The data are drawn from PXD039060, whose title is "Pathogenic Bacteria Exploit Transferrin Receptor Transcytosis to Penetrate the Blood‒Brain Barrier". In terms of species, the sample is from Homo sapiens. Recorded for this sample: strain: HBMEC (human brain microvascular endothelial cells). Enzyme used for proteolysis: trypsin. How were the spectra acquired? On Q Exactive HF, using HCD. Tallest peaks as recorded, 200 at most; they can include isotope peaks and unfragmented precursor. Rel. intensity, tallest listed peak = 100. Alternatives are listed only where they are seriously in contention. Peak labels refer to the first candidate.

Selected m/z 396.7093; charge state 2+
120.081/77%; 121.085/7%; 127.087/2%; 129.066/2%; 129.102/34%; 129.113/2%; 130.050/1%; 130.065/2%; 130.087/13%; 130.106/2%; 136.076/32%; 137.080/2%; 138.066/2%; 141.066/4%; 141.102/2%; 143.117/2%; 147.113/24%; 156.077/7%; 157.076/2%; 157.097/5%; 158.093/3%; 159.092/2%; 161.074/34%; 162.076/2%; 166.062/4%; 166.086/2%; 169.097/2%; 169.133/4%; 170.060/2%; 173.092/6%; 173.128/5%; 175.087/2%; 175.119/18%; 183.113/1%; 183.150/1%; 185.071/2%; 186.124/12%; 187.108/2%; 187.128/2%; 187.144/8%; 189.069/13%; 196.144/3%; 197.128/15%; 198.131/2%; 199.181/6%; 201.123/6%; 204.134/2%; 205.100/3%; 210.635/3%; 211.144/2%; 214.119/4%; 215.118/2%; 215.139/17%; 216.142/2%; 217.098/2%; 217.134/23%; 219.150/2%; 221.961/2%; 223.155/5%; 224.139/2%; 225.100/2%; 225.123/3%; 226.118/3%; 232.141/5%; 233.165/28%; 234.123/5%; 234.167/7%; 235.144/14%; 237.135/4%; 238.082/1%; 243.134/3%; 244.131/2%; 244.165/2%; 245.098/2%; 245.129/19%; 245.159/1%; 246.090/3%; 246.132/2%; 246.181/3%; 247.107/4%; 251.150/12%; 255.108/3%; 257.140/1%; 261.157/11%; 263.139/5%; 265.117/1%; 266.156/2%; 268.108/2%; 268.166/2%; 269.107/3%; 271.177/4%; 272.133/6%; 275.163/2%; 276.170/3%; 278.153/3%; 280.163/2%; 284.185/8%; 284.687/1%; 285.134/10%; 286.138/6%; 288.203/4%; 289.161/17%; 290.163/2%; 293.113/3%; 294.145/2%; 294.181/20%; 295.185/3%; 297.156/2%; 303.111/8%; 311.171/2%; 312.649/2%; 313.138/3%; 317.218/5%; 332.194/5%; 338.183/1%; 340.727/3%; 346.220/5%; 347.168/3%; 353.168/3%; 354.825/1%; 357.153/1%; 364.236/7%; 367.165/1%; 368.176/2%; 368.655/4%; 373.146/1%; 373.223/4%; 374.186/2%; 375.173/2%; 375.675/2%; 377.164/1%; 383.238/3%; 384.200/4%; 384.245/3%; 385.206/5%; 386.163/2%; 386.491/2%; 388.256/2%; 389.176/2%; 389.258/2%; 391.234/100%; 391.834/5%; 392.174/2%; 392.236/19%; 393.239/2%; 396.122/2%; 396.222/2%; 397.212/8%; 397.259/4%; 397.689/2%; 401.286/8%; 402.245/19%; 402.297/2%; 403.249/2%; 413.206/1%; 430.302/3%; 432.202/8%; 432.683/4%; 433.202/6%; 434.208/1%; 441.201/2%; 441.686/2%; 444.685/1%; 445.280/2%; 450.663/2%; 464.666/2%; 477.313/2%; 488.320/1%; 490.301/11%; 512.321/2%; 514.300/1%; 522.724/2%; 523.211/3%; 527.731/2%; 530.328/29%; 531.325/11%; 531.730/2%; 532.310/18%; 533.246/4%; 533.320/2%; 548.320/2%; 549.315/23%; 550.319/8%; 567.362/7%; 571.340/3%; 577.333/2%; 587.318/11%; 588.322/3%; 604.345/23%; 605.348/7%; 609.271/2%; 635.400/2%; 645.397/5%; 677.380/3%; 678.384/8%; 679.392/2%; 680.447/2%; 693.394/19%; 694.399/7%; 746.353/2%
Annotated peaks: y1 = 147.113, y2 = 294.181, y3 = 391.234, y4 = 490.301, y5 = 604.345, b2 = 189.069, b3 = 303.111, y1-H2O = 129.102, y1-NH3 = 130.087, y2-H2O = 276.170, y3-H2O = 373.223, y5-NH3 = 587.318, a2 = 161.074, int. NVP = 311.171, imm(F) = 120.081, imm(F) 13C = 121.085, a2 13C = 162.076, y2 13C = 295.185, y3 13C = 392.236, y3 13C2 = 393.239, y5-NH3 13C = 588.322, y5 13C = 605.348
Peptide matches: {"GMNVPFK": "98%"}
Mods: none | Molecular formula: C36H57N9O9S | Mass error: +5.1 ppm | Share of listed intensity explained: 34% | Bonds covered: 5 of 6 | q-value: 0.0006 | Protein match: Ragulator complex protein LAMTOR4 (LAMTOR4, Q0VGL1) | Observed mass: 791.404 Da